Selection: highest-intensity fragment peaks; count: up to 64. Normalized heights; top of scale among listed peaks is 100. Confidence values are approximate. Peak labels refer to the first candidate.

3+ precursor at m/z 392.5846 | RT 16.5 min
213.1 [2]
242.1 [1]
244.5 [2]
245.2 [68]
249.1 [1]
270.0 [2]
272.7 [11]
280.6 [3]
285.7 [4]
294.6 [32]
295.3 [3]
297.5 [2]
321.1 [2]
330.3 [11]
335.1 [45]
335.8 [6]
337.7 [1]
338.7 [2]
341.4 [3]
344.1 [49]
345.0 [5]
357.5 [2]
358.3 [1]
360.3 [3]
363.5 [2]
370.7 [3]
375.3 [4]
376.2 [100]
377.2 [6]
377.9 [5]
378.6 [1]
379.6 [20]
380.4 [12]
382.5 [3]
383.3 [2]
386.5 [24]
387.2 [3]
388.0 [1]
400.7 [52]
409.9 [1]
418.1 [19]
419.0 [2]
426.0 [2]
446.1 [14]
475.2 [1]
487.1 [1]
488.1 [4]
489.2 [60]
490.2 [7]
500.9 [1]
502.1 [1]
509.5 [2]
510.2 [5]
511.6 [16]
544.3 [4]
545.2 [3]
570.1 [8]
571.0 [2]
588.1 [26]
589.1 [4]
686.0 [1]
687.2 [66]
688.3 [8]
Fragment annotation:
376.2 → y(1)
489.2 → y(2)
245.2 → y(2)++
588.1 → b(4)
294.6 → b(4)++
687.2 → b(5)
344.1 → b(5)++
400.7 → b(6)++
335.1 → b(5)-H2O++
386.5 → parent-H2O+++
377.2 → y(1) iso1
490.2 → y(2) iso1
589.1 → b(4) iso1
688.3 → b(5) iso1
Best candidate: [+229.1629]-TGAEVLK[+229.1629] (tentative) or [+229.1629]-GAESLLK[+229.1629] (speculative)
The evidence is split between these peptides.
Observed mass: 1174.732 Da

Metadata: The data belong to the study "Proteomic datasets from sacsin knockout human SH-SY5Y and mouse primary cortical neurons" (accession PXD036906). Sample organism: Mus musculus. Digestion protease: trypsin. Peptide fragmentation: CID. Low-resolution MS/MS; allow 0.5 m/z on fragment masses.